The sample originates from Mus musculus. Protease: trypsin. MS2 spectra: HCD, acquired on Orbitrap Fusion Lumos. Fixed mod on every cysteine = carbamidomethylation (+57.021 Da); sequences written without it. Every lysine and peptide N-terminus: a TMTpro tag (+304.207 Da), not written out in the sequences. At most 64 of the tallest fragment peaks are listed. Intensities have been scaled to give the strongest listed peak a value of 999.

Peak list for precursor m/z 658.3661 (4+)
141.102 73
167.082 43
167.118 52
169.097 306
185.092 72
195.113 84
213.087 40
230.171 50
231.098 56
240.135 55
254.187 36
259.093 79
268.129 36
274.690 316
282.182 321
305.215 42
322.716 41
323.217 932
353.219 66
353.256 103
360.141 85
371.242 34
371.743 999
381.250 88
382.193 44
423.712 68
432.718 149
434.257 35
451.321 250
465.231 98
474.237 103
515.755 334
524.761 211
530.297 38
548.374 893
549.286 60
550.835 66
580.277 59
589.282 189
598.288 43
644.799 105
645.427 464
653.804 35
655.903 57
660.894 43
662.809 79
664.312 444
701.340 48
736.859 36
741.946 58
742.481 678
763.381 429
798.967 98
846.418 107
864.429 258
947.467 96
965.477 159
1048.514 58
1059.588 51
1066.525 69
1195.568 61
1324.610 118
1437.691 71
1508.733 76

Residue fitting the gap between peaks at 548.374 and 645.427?
The gap amounts to 97.053; the matching residue is proline (P) at residue mass 97.053.

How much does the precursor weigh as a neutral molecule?
(m/z − 1.00728) × 4 = 2629.435 Da.

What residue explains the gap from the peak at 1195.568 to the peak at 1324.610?
Gap 129.042: glutamate (E), residue mass 129.043.

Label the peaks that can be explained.
int. AP-28 at 141.102, int. PP-28 at 167.118, int. AP at 169.097, int. PP at 195.113, int. TE-18 at 213.087, int. TE at 231.098, int. APA at 240.135, int. EE at 259.093, y2^2+ at 274.690, int. LAP at 282.182, cleaved tag at 305.215, y3^2+ at 323.217, int. LAPA at 353.219, int. TEE at 360.141, y4^2+ at 371.743, int. PALV at 381.250, b1 at 434.257, y1 at 451.321, y2 at 548.374, b2 at 549.286, y3 at 645.427, b3 at 664.312, y4 at 742.481, b4 at 763.381, b5-18 at 846.418, b5 at 864.429, b6-18 at 947.467, b6 at 965.477, b7-18 at 1048.514, b7 at 1066.525, b8 at 1195.568, b9 at 1324.610, b10 at 1437.691, b11 at 1508.733

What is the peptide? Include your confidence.
EDDVTTTEELAPALVPPPK - 99%